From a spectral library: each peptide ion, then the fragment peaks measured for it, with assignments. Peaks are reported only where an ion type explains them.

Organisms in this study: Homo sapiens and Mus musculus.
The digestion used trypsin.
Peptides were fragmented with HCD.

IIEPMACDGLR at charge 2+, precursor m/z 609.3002
175.119   24 <y1>
199.180   66 <a2>
227.102   8 <int. EP>
227.175   36 <b2>
243.133   7 <int. IE>
345.224   19 <y3>
431.701   24 <y8++>
563.259   14 <y5>
634.297   27 <y6>
765.337   19 <y7>
862.391   100 <y8>
973.419   11 <y9-H2O>
991.432   50 <y9>
Reliability: fairly confident